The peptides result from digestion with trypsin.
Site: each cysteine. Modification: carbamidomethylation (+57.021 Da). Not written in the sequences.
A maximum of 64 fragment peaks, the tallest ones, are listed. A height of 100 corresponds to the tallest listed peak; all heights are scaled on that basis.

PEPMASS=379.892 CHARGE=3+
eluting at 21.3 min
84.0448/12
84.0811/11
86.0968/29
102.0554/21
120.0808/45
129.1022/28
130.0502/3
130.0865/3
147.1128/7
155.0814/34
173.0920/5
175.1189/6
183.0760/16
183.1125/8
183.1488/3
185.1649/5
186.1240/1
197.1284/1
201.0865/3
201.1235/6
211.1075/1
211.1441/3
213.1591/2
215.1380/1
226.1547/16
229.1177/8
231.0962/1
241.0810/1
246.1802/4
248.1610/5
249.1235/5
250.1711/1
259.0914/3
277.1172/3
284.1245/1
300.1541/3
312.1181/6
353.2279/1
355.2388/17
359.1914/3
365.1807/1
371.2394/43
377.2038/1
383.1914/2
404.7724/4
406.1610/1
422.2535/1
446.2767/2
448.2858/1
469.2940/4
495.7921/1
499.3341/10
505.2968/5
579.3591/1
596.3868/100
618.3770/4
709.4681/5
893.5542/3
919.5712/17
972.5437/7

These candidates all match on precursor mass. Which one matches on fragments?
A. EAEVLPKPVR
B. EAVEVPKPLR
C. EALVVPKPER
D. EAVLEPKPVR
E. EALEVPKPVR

Answer: A
The matched b and y ions number 11 for A, 7 for B, 3 for C, 9 for D and 8 for E.

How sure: 99%
Fragment assignments:
84.0448,E-H2O immonium
84.0811,K-NH3 immonium
86.0968,L/I immonium
102.0554,a1
173.0920,a2
175.1189,y1
183.0760,b2-H2O
183.1488,LP-CO internal
185.1649,VL-CO internal
186.1240,y3^2
197.1284,PV internal
201.0865,b2
201.1235,EV-CO internal
211.1075,EV-H2O internal
211.1441,LP internal
213.1591,VL internal
226.1547,PK internal
229.1177,EV internal
250.1711,y4^2
300.1541,AEV internal
312.1181,b3-H2O
353.2279,y3-H2O
355.2388,y6^2
371.2394,y3
404.7724,y7^2
469.2940,y8^2
499.3341,y4
579.3591,y5-NH3
596.3868,y5
709.4681,y6
919.5712,y8-H2O
Likely interfering peptide: FEEIIKETK (3+, m/z 379.54): y1 147.1128, y2 248.1610, b2 277.1172, y3 377.2038, b3 406.1610, y4 505.2968, y5 618.3770